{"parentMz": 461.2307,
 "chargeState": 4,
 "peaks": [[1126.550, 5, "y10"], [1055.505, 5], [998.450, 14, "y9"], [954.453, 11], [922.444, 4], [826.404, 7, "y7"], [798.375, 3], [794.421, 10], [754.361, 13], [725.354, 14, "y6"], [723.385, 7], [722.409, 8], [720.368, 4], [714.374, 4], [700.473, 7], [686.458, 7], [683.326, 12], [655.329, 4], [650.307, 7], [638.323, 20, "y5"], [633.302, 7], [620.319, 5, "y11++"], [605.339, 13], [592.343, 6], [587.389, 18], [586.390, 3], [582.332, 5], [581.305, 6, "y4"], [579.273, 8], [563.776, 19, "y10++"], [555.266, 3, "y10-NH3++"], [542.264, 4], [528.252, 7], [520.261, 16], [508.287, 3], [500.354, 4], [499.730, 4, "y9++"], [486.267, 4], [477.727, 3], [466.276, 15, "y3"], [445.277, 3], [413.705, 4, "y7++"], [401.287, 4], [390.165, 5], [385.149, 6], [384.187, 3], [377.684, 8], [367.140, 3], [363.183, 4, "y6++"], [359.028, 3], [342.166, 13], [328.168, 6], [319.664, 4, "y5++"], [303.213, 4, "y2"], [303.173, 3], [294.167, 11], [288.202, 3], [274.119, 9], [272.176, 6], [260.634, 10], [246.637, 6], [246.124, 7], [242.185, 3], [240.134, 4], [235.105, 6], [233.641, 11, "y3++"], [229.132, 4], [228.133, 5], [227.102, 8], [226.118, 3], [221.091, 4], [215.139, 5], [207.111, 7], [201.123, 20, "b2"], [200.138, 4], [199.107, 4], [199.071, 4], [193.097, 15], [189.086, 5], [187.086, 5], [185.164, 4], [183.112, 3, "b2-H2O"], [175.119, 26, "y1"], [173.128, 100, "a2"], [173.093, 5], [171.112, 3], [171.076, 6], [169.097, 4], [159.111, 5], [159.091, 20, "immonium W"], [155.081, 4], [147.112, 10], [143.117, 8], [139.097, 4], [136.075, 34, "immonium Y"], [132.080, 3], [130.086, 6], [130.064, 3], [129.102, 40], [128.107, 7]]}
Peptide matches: {"SLESWIKGDTSGDYKR": 0.99}
PTMs: none; Chemical formula: C80H124N22O28; Monoisotopic mass: 1840.8955 Da; Share of listed intensity explained: 40%; Protein's organism: Aedes aegypti; Precursor neutral mass: 1840.894 Da

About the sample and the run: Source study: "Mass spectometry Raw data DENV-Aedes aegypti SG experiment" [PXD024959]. Species listed for the study: Aedes aegypti and Dengue virus. The protease here was trypsin.